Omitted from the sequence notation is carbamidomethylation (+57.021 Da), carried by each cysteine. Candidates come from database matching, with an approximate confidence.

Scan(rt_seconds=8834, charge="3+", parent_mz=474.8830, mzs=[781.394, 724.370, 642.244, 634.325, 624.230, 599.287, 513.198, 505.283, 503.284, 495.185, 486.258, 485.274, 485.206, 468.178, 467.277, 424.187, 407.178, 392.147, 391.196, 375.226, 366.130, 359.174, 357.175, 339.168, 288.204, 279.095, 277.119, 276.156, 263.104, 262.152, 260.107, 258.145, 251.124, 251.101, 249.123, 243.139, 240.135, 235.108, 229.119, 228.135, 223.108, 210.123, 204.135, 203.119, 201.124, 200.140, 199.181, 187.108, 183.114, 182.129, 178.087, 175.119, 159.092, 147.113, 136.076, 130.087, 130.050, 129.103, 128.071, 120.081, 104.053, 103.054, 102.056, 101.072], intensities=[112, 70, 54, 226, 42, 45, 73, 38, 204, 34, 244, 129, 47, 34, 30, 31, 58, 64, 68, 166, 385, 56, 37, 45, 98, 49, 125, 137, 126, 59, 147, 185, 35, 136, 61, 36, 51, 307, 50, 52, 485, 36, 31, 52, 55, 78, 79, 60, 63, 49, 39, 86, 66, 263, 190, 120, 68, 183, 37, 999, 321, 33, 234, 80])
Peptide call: SYDFEFMQVEK (99%)
Modifications: none | Calculated monoisotopic mass: 1421.6173 Da | Mass error: +6.9 ppm | Cleavages seen: 9 of 10 | Source protein: Vacuolar protein sorting-associated protein 26A (VPS26A, O75436) | Neutral mass: 1421.627 Da
Matched peaks:
y1	147.113
y2	276.156
y3	375.226
y4	503.284
y5	634.325
y6	781.394
y6²⁺	391.196
b2	251.101
b3	366.130
b4	513.198
b5	642.244
y1-H2O	129.103
y1-NH3	130.087
y2-H2O	258.145
y4-H2O	485.274
y4-NH3	486.258
y4-H2O²⁺	243.139
b4-H2O	495.185
b5-H2O	624.230
a2	223.108
a4	485.206
QV-CO internal	200.140
VE-CO internal	201.124
QV internal	228.135
VE internal	229.119
DF-CO internal	235.108
FE-CO internal	249.123
MQ internal	260.107
DF internal	263.104
FE internal	277.119
QVE-H2O internal	339.168
QVE internal	357.175
MQV internal	359.174
DFE internal	392.147
FMQ internal	407.178
FEF internal	424.187
imm(Q)	101.072
imm(E)	102.056
imm(M)	104.053
imm(F)	120.081
imm(Y)	136.076

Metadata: The sample originates from Homo sapiens. Experimental condition: material: colorectal tissue, microdissected cells (FFPE); clinical group: adenoma. The peptides result from digestion with trypsin. MS2 fragmentation method: HCD.